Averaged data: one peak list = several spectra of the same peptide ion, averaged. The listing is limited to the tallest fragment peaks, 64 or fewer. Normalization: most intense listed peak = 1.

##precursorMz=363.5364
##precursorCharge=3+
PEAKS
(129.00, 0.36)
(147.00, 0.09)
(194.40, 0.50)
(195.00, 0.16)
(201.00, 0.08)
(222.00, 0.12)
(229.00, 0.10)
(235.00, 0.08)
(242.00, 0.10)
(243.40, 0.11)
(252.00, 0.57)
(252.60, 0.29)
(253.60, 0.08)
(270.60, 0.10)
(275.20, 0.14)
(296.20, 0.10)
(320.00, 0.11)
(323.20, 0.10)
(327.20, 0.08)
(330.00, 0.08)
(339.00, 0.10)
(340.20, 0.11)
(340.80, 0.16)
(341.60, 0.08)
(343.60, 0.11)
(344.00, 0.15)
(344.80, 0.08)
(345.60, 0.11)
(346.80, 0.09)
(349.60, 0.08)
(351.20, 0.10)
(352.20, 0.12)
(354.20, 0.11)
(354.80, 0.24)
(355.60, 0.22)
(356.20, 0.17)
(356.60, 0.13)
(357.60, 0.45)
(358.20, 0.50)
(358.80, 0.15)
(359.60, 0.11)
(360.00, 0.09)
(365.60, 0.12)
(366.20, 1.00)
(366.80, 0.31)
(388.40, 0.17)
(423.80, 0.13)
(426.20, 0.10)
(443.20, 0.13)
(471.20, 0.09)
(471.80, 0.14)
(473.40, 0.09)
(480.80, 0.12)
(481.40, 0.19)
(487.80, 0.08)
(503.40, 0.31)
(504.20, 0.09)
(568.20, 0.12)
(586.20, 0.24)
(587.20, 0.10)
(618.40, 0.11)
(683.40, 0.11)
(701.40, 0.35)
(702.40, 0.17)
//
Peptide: GGKDLDDLKK, probability 99%
Monoisotopic mass: 1087.5873 Da; Explained intensity: 35%
Fragment ions: 275.20 [y2], 388.40 [y3], 503.40 [y4], 618.40 [y5], 366.20 [y6^2+], 423.80 [y7^2+], 487.80 [y8^2+], 358.20 [b4], 701.40 [b7], 351.20 [b7^2+], 471.80 [b9^2+], 340.20 [b4-H2O], 357.60 [prec-H2O^3+], 504.20 [y4 isotope], 702.40 [b7 isotope]

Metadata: The sample was taken from Danio rerio. Fragmented using CID. The fragment scans are low resolution (about ±0.5 m/z).